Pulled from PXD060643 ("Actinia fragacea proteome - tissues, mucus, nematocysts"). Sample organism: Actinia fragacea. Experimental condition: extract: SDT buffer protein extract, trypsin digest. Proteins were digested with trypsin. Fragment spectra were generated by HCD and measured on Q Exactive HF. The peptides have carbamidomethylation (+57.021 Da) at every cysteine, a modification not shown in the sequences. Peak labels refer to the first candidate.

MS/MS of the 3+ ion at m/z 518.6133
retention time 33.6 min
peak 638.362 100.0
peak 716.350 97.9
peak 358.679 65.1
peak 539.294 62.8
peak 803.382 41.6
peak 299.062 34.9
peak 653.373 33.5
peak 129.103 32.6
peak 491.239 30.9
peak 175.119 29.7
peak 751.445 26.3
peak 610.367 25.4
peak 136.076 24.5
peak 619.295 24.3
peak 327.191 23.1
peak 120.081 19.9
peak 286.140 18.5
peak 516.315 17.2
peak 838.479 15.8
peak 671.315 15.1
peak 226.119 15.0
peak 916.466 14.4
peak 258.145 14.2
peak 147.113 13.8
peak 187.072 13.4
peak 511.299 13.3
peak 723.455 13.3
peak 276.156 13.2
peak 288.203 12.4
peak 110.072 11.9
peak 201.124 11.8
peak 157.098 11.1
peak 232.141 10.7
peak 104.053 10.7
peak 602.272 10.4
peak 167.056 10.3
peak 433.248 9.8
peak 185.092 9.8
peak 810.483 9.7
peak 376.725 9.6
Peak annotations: 129.103 VG-CO internal, 157.098 VG internal, 175.119 y(1), 185.092 SP internal, 201.124 LS internal, 226.119 PQ internal, 232.141 y(2), 358.679 y(6)++, 491.239 y(4), 511.299 a(5), 539.294 b(5), 602.272 y(5)-NH3, 610.367 a(6), 619.295 y(5), 638.362 b(6), 716.350 y(6), 723.455 a(7), 751.445 b(7), 803.382 y(7), 810.483 a(8), 838.479 b(8), 916.466 y(8)
Likeliest peptide: DRAPVVLSPQCVGR
Estimated confidence: secure, 99%
Modified residues: only the fixed ones
Precursor error: +2.4 ppm
Protein match: Ras GTPase-activating protein-binding protein 1-like (LOC116297612, A0A6P8I1S4)
Precursor neutral mass: 1552.818 Da
Order taken from the database: D1-V5, C11-V12